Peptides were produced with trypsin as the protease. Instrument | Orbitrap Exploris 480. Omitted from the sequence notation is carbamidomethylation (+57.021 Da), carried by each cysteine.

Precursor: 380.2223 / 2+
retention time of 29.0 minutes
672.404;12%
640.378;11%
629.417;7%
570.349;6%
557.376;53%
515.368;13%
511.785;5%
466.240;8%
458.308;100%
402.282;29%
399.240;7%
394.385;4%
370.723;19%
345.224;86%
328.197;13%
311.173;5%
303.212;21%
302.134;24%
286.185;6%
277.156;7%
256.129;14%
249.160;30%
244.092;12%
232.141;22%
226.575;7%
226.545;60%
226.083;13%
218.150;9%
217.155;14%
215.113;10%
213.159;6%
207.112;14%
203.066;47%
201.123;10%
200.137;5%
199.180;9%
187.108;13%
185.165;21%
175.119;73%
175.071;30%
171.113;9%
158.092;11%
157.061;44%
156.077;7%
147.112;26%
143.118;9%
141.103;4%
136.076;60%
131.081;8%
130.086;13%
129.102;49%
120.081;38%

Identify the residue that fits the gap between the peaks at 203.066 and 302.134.
Peak-to-peak difference 99.068; matches valine (V), residue mass 99.068.

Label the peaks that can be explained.
ion	m/z
int. IG-CO	143.12
y1-NH3	158.09
int. IG	171.11
a2	175.07
y1	175.12
int. VI-CO	185.17
b2	203.07
int. VI	213.16
y2-NH3	215.11
y2	232.14
b3	302.13
y3-NH3	328.20
y3	345.22
y4	458.31
y5	557.38
y6	672.40

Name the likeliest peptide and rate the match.
SDVIIGR
Conf.: 99%
Other contenders: none close